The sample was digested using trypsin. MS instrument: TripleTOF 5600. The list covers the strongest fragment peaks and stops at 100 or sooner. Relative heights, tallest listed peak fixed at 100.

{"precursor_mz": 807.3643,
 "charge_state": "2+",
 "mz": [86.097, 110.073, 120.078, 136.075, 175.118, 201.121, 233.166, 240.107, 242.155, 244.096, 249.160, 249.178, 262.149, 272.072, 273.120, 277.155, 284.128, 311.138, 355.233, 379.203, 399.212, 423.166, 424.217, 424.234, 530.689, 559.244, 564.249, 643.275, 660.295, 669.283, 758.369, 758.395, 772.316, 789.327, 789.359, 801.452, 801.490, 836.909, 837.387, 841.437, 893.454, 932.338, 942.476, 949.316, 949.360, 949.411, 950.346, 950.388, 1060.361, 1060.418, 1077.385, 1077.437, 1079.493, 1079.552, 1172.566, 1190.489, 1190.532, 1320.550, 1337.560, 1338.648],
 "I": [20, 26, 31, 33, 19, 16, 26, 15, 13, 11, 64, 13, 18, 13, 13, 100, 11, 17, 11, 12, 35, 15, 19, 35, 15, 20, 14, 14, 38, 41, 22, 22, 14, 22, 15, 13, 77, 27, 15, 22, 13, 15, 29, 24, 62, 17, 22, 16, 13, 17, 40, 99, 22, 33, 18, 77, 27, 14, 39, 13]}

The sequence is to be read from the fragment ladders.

Given a precursor m/z of 807.3643 and a charge of 2+, the neutral mass equals 1612.714 Da.

The y series is read from the C-terminus and starts from water plus a proton (19.018):
y1 175.118: +156.100 = R
y2 262.149: +87.031 = S
y3 399.212: +137.063 = H
y4 559.244: +160.032 = C(+57.02)
y5 660.295: +101.051 = T
y6 789.327: +129.032 = E
y7 949.360: +160.033 = C(+57.02)
y8 1077.437: +128.077 = Q
The gap from the last y ion to the whole peptide (MH+) is 536.28, which corresponds to a gap of unknown composition

b series, reading in from the N-terminus, initial value a proton (1.007):
b2 277.155: +276.148 = a gap that fits L/I + Y (order open)
b3 424.217: +147.062 = F

b 424.217 plus y 1077.437 differs from the neutral mass plus two protons by 113.07 = L/I

Combined: [gap 276.148]FLQC[+57.0215]ETC[+57.0215]HSR. These steps give only the mass of each gap. Any L could be I.

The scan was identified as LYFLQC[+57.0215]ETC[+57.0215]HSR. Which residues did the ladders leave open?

The gap of 276.148 is LY, calculated 276.147.
Peptide mass: 1612.713 Da (calculated).

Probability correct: 99%
Peak assignments:
y1 175.118
y2 262.149
y3 399.212
y4 559.244
y5 660.295
y6 789.327
y7 949.360
y8 1077.437
y9 1190.489
y10 1337.560
y10(2+) 669.283
b2 277.155
b3 424.217
y6-17 772.316
y7-17 932.338
y10-17 1320.550
a2 249.160
internal YF 311.138
imm(L/I) 86.097
imm(H) 110.073
imm(F) 120.078
imm(Y) 136.075